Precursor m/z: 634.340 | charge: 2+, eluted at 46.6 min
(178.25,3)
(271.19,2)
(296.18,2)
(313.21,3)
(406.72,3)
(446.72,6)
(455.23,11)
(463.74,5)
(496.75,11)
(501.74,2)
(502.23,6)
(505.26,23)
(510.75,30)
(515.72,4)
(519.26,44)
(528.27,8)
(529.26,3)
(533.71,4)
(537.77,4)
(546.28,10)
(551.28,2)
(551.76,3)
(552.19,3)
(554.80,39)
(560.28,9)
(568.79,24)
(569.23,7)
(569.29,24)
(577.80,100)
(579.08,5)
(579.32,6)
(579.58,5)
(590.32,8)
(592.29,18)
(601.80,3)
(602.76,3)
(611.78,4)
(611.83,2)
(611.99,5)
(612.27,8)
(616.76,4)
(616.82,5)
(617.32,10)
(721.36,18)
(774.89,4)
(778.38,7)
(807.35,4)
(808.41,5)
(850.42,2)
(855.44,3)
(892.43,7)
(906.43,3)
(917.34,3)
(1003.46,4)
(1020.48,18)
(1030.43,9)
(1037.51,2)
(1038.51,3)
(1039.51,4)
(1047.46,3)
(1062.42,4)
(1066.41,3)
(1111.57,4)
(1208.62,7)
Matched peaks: b8++ 519.26, b8-NH3++ 510.75, b9++ 568.79, b5-NH3 721.36, b8-NH3 1020.48, b7++ 455.23, b9-NH3++ 560.28, b4-NH3 590.32, b6-NH3 778.38, b7-NH3 892.43, b7-NH3++ 446.72, y7 808.41, y9 1111.57, b8 iso2 1039.51, b8 iso1 1038.51, b2 313.21, b2-NH3 296.18, b8 1037.51
Peptide: RRFFMGNQVL (prob. 99%)
Modifications: none
Elemental formula: C57H90N18O13S
Intensity explained: 34%
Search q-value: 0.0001
Precursor neutral mass: 1266.665 Da

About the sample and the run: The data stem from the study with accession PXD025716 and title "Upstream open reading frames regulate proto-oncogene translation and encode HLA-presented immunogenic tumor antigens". The sample was sourced from Homo sapiens. No protease was used to prepare these peptides. Which fragmentation method? CID.